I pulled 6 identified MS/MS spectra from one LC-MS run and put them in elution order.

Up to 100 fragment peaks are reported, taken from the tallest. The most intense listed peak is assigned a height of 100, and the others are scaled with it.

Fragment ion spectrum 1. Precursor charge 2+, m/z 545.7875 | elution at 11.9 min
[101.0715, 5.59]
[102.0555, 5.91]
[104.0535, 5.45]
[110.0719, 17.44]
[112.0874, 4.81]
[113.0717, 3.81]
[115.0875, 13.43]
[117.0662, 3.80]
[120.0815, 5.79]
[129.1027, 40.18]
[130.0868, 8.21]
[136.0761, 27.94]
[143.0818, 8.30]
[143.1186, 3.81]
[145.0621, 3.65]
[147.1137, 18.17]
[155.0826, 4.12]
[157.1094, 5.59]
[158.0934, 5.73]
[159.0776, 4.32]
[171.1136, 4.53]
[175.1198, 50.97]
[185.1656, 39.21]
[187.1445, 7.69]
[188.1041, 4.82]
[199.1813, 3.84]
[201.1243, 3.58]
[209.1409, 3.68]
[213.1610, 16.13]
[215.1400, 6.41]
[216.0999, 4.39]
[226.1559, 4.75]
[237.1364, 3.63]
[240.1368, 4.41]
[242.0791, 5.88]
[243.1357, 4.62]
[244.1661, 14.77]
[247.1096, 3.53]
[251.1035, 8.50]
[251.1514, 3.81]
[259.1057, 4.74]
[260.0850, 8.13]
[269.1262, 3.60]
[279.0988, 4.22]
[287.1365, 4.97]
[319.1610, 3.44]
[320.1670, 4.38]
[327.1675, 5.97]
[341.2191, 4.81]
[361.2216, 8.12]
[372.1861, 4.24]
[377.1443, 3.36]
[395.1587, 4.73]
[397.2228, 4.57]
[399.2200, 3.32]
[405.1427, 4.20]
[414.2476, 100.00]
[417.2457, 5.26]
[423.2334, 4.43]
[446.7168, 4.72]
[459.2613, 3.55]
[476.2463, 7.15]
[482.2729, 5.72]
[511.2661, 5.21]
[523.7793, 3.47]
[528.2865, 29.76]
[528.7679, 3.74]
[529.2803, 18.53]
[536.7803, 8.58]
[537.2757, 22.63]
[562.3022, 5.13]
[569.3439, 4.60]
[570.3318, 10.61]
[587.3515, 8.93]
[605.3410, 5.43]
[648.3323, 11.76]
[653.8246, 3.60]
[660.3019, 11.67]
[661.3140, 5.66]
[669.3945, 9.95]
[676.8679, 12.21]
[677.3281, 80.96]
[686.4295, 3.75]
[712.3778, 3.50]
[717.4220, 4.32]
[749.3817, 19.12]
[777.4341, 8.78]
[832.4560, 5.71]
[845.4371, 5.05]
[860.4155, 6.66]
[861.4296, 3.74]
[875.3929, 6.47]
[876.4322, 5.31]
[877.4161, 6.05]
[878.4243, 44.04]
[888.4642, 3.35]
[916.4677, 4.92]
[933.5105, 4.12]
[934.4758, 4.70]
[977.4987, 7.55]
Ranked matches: {"RYLEDPAAR": 0.98}
Chemical formula: C47H75N15O15 | Error: +3.4 ppm | Matched intensity: 38% | Observed mass: 1089.560 Da
Explained peaks:
mz,ion
102.0555,imm(E)
112.0874,imm(R-NH3)
136.0761,imm(Y)
157.1094,y1-H2O+
158.0934,y1-NH3+
175.1198,y1+
240.1368,internal-PAA
320.1670,b2+
397.2228,y4-NH3+
414.2476,y4+
511.2661,y5-H2O+
529.2803,y5+
536.7803,parent-H2O++
537.2757,parent-NH3++
562.3022,b4+
660.3019,b5-NH3+
677.3281,b5+
845.4371,b7+
888.4642,a8+
916.4677,b8+
934.4758,y8+

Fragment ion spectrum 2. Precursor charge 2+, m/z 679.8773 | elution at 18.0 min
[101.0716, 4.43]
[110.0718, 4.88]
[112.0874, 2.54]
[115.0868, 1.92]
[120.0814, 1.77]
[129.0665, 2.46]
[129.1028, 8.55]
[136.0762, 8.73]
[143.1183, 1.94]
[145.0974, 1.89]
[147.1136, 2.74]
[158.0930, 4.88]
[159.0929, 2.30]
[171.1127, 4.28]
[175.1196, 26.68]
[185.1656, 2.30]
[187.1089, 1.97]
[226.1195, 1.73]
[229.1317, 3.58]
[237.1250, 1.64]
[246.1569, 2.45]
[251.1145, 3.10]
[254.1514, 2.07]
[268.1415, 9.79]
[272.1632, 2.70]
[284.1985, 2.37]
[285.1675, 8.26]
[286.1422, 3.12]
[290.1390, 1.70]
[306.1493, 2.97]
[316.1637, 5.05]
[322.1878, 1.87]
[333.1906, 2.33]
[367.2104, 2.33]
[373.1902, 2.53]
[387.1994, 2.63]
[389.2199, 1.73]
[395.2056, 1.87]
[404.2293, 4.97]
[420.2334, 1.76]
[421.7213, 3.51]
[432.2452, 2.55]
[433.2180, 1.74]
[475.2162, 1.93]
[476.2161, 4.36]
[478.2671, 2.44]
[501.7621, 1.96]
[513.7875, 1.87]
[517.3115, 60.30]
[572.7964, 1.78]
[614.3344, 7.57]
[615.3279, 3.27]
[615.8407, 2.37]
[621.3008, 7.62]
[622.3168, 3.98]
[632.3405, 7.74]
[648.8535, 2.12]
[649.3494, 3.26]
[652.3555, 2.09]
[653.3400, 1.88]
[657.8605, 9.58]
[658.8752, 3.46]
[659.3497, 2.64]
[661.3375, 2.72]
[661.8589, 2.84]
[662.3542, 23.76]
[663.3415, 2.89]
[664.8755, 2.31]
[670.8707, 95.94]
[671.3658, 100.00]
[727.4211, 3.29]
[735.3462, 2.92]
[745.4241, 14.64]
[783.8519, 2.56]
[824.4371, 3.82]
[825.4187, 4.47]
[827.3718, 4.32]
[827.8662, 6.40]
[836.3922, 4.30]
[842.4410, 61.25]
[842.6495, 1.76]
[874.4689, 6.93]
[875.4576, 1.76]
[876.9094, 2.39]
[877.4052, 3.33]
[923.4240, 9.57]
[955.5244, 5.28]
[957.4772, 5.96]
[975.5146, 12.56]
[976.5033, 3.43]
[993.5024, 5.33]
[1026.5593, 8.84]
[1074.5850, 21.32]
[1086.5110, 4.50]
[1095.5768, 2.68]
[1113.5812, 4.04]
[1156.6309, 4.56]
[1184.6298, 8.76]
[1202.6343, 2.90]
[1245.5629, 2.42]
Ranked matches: {"QRVTELDIASAR": 0.99}
Chemical formula: C56H99N19O20 | Error: +6.4 ppm | Matched intensity: 70% | Observed mass: 1357.740 Da
Explained peaks:
mz,ion
101.0716,a1+
112.0874,imm(R-NH3)
158.0930,y1-NH3+
175.1196,y1+
229.1317,y2-NH3+
246.1569,y2+
254.1514,internal-IAS-H2O
268.1415,b2-NH3+
272.1632,internal-IAS
285.1675,b2+
316.1637,y3-NH3+
333.1906,y3+
367.2104,b3-NH3+
387.1994,y4-NH3+
404.2293,y4+
421.7213,b7++
478.2671,b8++
513.7875,b9++
517.3115,y5+
614.3344,b5+
615.8407,y11++
632.3405,y6+
670.8707,parent-H2O++
671.3658,parent-NH3++
727.4211,b6+
745.4241,y7+
824.4371,b7-H2O+
825.4187,b7-NH3+
842.4410,b7+
874.4689,y8+
955.5244,b8+
975.5146,y9+
1026.5593,b9+
1074.5850,y10+
1095.5768,b10-H2O+
1113.5812,b10+
1156.6309,a11+
1184.6298,b11+

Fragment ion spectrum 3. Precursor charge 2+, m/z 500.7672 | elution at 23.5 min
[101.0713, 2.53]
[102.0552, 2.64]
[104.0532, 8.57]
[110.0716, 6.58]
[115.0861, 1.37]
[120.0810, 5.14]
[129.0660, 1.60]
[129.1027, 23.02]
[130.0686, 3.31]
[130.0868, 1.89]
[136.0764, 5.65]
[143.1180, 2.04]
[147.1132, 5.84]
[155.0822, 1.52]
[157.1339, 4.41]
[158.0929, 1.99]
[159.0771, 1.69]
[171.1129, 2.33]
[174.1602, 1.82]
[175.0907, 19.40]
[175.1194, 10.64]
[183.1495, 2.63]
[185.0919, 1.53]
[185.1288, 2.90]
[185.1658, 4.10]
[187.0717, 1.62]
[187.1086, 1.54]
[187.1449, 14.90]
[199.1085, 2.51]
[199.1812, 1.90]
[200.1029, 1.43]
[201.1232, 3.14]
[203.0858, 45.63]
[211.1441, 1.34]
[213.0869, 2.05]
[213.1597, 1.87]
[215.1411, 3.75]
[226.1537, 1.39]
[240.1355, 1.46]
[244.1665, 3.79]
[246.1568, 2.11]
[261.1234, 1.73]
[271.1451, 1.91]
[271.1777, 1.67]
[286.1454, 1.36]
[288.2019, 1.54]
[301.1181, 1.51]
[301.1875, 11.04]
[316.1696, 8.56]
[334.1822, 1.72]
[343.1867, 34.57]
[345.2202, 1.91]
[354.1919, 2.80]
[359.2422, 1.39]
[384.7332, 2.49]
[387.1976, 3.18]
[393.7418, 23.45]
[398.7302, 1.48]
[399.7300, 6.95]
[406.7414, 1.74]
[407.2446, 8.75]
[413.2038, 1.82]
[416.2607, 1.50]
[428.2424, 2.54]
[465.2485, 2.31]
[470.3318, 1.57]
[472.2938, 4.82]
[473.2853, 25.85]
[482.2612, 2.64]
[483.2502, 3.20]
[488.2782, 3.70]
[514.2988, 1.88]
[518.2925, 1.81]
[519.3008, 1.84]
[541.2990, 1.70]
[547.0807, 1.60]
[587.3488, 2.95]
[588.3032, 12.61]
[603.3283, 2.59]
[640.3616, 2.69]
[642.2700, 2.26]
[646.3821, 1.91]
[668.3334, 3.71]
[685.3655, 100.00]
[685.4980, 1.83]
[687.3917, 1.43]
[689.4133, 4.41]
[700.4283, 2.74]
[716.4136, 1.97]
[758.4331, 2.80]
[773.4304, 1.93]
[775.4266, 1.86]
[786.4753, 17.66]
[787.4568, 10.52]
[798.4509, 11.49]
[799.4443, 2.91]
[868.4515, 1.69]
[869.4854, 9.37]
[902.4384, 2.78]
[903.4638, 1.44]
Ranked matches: {"MALPDGAGIR": 0.99}
Chemical formula: C42H73N13O13S | Error: +2.7 ppm | Matched intensity: 55% | Observed mass: 999.520 Da
Explained peaks:
mz,ion
101.0713,internal-GA-CO
104.0532,imm(M)
129.0660,internal-GA
143.1180,internal-GI-CO
157.1339,internal-AL-CO
158.0929,y1-NH3+
171.1129,internal-GI
175.0907,a2+
175.1194,y1+
183.1495,internal-LP-CO
185.0919,internal-PD-CO
185.1288,internal-AL
203.0858,b2+
211.1441,internal-LP
213.0869,internal-PD
271.1777,y2-NH3+
286.1454,y6-NH3++
288.2019,y2+
316.1696,b3+
334.1822,y7-H2O++
343.1867,y7++
345.2202,y3+
399.7300,y8++
416.2607,y4+
473.2853,y5+
588.3032,y6+
668.3334,y7-NH3+
685.3655,y7+
798.4509,y8+
869.4854,y9+

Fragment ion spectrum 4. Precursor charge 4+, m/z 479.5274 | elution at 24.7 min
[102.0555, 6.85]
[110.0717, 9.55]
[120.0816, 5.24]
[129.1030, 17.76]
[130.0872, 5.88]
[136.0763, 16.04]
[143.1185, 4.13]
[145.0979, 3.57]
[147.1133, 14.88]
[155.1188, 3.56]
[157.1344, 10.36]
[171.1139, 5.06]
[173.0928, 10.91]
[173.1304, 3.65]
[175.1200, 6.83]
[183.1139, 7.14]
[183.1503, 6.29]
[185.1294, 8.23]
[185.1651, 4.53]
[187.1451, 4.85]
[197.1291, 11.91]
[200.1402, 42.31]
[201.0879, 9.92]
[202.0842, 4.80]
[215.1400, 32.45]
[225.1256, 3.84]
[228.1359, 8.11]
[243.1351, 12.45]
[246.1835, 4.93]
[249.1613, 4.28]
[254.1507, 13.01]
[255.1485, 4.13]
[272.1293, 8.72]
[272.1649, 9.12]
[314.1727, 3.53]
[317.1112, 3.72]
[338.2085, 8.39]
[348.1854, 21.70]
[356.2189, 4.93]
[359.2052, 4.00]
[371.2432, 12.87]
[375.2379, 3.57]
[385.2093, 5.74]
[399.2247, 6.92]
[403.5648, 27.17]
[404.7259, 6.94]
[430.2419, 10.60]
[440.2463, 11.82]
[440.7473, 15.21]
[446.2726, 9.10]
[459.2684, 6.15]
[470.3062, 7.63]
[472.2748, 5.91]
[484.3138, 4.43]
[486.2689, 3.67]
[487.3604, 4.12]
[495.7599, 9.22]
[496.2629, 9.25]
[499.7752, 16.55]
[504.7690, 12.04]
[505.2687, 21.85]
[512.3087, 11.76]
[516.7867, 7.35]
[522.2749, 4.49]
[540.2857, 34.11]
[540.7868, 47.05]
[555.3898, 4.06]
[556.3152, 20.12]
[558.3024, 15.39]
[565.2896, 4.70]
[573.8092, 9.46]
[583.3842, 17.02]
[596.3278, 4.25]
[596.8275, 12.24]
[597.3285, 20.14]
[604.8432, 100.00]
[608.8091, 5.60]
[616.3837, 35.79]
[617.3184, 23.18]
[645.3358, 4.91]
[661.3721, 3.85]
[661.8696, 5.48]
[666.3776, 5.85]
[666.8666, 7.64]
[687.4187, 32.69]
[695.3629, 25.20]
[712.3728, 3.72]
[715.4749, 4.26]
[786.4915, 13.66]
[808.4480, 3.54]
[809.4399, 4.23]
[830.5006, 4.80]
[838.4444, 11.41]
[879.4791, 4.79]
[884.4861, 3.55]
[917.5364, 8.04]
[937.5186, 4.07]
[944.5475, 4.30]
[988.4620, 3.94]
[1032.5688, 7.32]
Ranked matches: {"VKIEIVSNDSDVEKIVK": 0.90}
Chemical formula: C84H147N21O29 | Error: +6.8 ppm | Matched intensity: 17% | Observed mass: 1914.080 Da
Explained peaks:
mz,ion
102.0555,imm(E)
129.1030,y1-H2O+
130.0872,y1-NH3+
147.1133,y1+
246.1835,y2+
459.2684,y8++
470.3062,b4+
487.3604,y4+
499.7752,b9++
516.7867,y9++
555.3898,a5+
565.2896,y10-NH3++
573.8092,y10++
583.3842,b5+
608.8091,y11-NH3++
617.3184,y11++
666.8666,y12++
715.4749,y6+
830.5006,y7+
917.5364,y8+
1032.5688,y9+
Further peaks fit a co-eluting peptide: ATVAGLASLR, charge 2, m/z 479.79; its peaks: b2+ 173.0928, y1+ 175.1200, y3+ 375.2379, y4+ 446.2726, y6+ 616.3837, y7+ 687.4187, y8+ 786.4915

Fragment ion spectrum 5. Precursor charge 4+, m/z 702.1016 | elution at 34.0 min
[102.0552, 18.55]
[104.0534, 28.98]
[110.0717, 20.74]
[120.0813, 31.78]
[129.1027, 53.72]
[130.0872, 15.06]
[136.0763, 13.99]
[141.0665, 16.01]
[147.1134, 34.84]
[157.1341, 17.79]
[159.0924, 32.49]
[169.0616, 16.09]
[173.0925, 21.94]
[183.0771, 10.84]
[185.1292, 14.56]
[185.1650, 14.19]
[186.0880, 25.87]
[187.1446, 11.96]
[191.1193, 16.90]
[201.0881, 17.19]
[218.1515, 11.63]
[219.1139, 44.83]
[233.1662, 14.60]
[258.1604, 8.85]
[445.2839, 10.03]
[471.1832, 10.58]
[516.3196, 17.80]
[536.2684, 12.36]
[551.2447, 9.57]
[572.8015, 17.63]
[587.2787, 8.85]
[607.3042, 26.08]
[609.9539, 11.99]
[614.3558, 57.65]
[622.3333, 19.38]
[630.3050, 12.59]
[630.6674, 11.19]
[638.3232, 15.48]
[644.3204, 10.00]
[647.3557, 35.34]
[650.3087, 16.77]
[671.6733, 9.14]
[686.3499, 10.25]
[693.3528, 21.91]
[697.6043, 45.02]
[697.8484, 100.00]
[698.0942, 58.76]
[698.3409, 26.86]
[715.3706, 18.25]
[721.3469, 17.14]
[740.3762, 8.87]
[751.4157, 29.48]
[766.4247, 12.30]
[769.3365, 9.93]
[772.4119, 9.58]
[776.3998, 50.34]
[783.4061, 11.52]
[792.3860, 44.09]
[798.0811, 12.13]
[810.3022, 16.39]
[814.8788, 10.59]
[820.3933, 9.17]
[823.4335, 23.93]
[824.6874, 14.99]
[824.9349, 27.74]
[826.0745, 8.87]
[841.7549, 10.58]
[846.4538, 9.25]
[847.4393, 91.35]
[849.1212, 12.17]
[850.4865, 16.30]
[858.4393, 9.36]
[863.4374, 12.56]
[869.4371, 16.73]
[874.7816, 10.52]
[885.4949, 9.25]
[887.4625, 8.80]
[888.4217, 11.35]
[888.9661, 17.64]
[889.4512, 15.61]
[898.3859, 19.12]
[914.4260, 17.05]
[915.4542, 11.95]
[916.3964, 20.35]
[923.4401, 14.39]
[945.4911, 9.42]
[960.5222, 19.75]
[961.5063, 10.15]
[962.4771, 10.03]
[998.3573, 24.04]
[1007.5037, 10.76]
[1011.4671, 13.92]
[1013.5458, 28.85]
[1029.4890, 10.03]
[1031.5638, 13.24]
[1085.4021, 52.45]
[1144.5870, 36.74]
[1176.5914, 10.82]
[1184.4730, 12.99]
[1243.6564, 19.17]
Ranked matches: {"EAEEKAEEIMNKEDKAIAEMANLAK": 0.99}
Chemical formula: C117H197N31O44S2 | Error: +7.2 ppm | Matched intensity: 46% | Observed mass: 2804.377 Da
Explained peaks:
mz,ion
102.0552,a1+
104.0534,imm(M)
129.1027,y1-H2O+
130.0872,y1-NH3+
147.1134,y1+
173.0925,a2+
183.0771,b2-H2O+
201.0881,b2+
218.1515,y2+
445.2839,y4+
516.3196,y5+
587.2787,b5+
630.6674,y17+++
647.3557,y6+
693.3528,y13-H2O++
697.6043,parent-H2O++++
697.8484,parent-NH3++++
698.0942,parent-NH3++++ 13C
698.3409,parent-NH3++++ 13C2
740.3762,y20+++
766.4247,y14++
769.3365,b7-H2O+
776.3998,y7+
814.8788,b14-H2O++
823.4335,y15++
826.0745,y22+++
847.4393,y8+
888.9661,y16++
898.3859,b8-H2O+
914.4260,b16-H2O++
916.3964,b8+
923.4401,b16++
945.4911,y17++
960.5222,y9+
1011.4671,b9-H2O+
1013.5458,y10-H2O+
1029.4890,b9+
1031.5638,y10+

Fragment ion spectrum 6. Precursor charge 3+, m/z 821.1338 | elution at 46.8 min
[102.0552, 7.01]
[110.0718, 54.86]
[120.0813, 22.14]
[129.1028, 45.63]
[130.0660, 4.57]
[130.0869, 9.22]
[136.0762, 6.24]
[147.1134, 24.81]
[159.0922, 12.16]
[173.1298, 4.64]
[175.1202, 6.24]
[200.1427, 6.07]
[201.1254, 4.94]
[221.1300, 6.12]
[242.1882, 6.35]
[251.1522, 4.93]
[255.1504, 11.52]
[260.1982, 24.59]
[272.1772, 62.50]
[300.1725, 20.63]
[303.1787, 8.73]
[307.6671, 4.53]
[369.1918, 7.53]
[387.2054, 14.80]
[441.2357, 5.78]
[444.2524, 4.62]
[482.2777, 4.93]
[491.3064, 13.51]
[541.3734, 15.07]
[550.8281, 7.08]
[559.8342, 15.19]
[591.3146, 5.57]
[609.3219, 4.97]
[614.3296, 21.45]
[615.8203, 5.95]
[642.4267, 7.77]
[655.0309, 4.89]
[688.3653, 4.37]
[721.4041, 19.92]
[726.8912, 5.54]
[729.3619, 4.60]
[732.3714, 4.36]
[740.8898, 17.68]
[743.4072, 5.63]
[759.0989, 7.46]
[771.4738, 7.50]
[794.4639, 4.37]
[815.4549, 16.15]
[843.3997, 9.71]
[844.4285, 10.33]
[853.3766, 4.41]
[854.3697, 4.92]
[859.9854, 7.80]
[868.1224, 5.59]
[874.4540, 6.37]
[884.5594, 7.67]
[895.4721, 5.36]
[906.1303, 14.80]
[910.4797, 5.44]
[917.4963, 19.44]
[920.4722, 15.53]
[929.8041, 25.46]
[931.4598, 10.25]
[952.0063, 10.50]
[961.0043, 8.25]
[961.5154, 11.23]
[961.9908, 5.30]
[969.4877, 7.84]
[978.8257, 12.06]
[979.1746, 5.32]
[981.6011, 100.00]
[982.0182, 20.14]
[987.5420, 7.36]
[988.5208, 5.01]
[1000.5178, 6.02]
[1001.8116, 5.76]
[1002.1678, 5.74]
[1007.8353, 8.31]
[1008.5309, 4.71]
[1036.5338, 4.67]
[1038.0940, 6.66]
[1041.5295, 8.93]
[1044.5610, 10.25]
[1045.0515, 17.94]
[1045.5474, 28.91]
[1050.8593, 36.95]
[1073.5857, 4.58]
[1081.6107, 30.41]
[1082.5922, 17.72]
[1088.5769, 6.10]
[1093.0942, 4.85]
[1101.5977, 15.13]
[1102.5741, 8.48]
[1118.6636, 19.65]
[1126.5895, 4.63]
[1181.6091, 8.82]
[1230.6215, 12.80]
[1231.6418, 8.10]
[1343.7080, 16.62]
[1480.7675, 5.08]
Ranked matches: {"WISLKDMINEIHPLETPAILK": 0.90}
Chemical formula: C114H185N27O31S | Error: +14.0 ppm | Matched intensity: 65% | Observed mass: 2460.380 Da
Explained peaks:
mz,ion
102.0552,imm(E)
110.0718,imm(H)
129.1028,y1-H2O+
130.0869,y1-NH3+
147.1134,y1+
159.0922,imm(W)
173.1298,internal-IS-CO
201.1254,internal-IS
242.1882,y2-H2O+
251.1522,internal-IH
260.1982,y2+
272.1772,a2+
300.1725,b2+
369.1918,b3-H2O+
387.2054,b3+
441.2357,internal-PLET
482.2777,b4-H2O+
491.3064,y9++
541.3734,y5+
550.8281,y10-H2O++
559.8342,y10++
615.8203,b10++
642.4267,y6+
721.4041,y19+++
732.3714,b12-NH3++
740.8898,b12++
743.4072,b6+
759.0989,y20+++
771.4738,y7+
794.4639,y14++
815.4549,parent-NH3+++
859.9854,y15++
874.4540,b7+
884.5594,y8+
910.4797,b15++
917.4963,y16++
952.0063,b16-H2O++
961.0043,b16++
981.6011,y9+
987.5420,b8+
1000.5178,b17-H2O++
1036.5338,b18-NH3++
1038.0940,y18++
1045.0515,b18++
1045.5474,b18++ 13C
1073.5857,a9+
1081.6107,y19++
1093.0942,b19-NH3++
1101.5977,b9+
1118.6636,y10+
1230.6215,b10+
1343.7080,b11+
1480.7675,b12+

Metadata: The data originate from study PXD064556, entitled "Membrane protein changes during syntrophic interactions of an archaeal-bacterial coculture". The study's record names Nitratidesulfovibrio vulgaris str. Hildenborough and Methanococcus maripaludis S2. Recorded for this sample: material: whole cells; medium: CCMA medium, anaerobic, 37 °C; time: stationary phase. Proteins were digested with trypsin. Acquisition: HCD on Orbitrap Exploris 480.